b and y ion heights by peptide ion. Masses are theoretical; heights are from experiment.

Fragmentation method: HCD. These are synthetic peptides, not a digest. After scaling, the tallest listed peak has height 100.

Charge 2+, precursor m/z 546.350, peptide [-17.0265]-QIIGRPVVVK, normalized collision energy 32
147.113	63 y1
225.123	2 b2
246.181	54 y2
324.695	1 b6^2
338.207	7 b3
345.250	8 y3
374.229	8 b7^2
377.750	5 y7^2
423.763	3 b8^2
434.292	8 y8^2
541.371	6 y5
551.330	16 b5
747.451	39 b7
754.493	10 y7
846.520	100 b8
867.577	3 y8
945.588	47 b9

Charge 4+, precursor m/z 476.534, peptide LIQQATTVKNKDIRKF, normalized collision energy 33
166.086	100 y1
227.175	17 b2
282.187	18 y4^2
294.181	11 y2
339.700	3 y5^2
350.214	2 y8^3
403.748	3 y6^2
416.919	2 y10^3
450.282	7 y3
450.602	6 y11^3
460.769	11 y7^2
474.281	6 y12^3
483.293	2 b4
524.817	18 y8^2
559.653	3 y14^3
563.366	34 y4
574.351	15 y9^2
597.348	3 y15^3
624.875	26 y10^2
675.399	25 y11^2
678.393	18 y5
710.917	35 y12^2
774.946	15 y13^2
806.488	5 y6
838.976	3 y14^2
920.531	10 y7
1048.626	6 y8

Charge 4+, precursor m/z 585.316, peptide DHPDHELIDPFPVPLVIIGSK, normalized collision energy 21
253.093	3 b2
404.250	1 y4
413.773	64 y8^2
422.683	1 b7^2
439.535	4 b11^3
471.886	18 b12^3
504.909	4 b13^3
511.834	7 y10^2
517.334	3 y5
536.738	19 b9^2
585.265	60 b10^2
585.368	9 y11^2
616.403	6 y6
658.799	100 b11^2
707.325	11 b12^2
729.487	2 y7
756.859	20 b13^2
826.540	69 y8
844.358	1 b7
925.608	2 y9
957.442	3 b8
1022.661	6 y10
1072.469	6 b9
1316.591	2 b11

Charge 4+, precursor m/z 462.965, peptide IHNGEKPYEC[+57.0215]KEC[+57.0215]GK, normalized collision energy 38
147.113	33 y1
204.134	43 y2
251.150	100 b2
364.165	82 y3
390.835	23 y9^3
391.170	40 y6^2
410.185	12 b10^3
422.215	7 b4
493.208	62 y4
495.555	6 y12^3
537.223	35 y8^2
549.241	7 b13^3
551.257	16 b5
579.256	11 y14^3
585.750	56 y9^2
621.302	26 y5
781.333	57 y6
799.851	8 y13^2
910.376	43 y7
1073.439	35 y8
1170.492	30 y9

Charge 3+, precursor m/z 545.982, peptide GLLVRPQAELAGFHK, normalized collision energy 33
147.113	12 y1
171.113	21 b2
280.153	1 y5^2
284.172	17 y2
284.197	6 b3
431.240	3 y3
482.782	2 b9^2
488.262	11 y4
539.366	4 b5
549.291	4 y10^2
559.299	20 y5
627.341	13 y11^2
672.383	12 y6
676.888	62 b13^2
733.417	100 y13^2
764.478	2 b7
801.425	4 y7
835.515	4 b8
872.462	4 y8
964.557	9 b9
1097.574	6 y10

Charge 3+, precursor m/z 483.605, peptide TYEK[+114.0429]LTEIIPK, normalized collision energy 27
147.113	6 y1
235.670	2 y4^2
244.166	100 y2
265.118	27 b2
318.653	4 b4^2
350.716	7 y6^2
357.250	19 y3
375.195	4 b5^2
394.161	5 b3
425.719	4 b6^2
470.334	24 y4
490.240	1 b7^2
528.327	7 y8^2
592.848	11 y9^2
599.376	33 y5
636.299	8 b4
674.380	7 y10^2
700.424	40 y6
749.383	11 b5
813.508	12 y7
850.430	2 b6
979.473	5 b7
1092.557	4 b8

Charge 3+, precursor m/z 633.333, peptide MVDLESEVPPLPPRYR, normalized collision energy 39
175.119	41 y1
231.116	21 b2
338.182	4 y2
344.698	12 y5^2
346.143	41 b3
401.240	4 y6^2
449.767	25 y7^2
459.227	4 b4
498.293	100 y8^2
547.827	13 y9^2
591.336	4 y4
655.864	27 y11^2
688.389	24 y5
720.386	13 y12^2
776.928	13 y13^2
801.473	4 y6
834.441	21 y14^2
883.975	3 y15^2
898.526	18 y7
995.578	40 y8
1094.647	3 y9

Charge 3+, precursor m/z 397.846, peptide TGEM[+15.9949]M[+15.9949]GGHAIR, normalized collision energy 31
159.076	71 b2
175.119	53 y1
248.653	20 y4^2
277.164	5 y5^2
288.119	8 b3
288.203	31 y2
305.675	32 y6^2
359.240	63 y3
379.192	39 y7^2
417.149	6 b8^2
435.154	5 b4
452.710	66 y8^2
496.299	27 y4
517.231	6 y9^2
545.742	46 y10^2
553.320	27 y5
610.342	100 y6
757.377	31 y7

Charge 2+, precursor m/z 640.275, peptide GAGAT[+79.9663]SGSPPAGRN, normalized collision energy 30
129.066	1 b2
186.087	9 b3
257.124	6 b4
289.162	2 y2
346.183	8 y3
417.220	3 y4
514.273	12 y5
576.246	2 y12^2
611.326	100 y6
698.358	17 y7
755.379	34 y8
842.411	21 y9
1023.426	2 y10

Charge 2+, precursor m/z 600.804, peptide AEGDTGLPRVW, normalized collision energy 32
201.087	40 b2
205.097	5 y1
258.108	8 b3
304.166	2 y2
373.135	8 b4
460.267	4 y3
474.183	3 b5
531.205	3 b6
557.319	100 y4
644.289	3 b7
670.404	12 y5
727.425	49 y6
828.473	45 y7
897.442	2 b9
943.500	11 y8
996.511	2 b10
1000.521	63 y9
1129.564	2 y10

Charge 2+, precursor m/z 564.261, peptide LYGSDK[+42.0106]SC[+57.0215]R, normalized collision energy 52
175.119	79 y1
277.155	8 b2
334.176	3 b3
335.150	28 y2
422.182	52 y3
592.287	100 y4
707.314	18 y5
794.346	13 y6
851.368	66 y7
1014.431	7 y8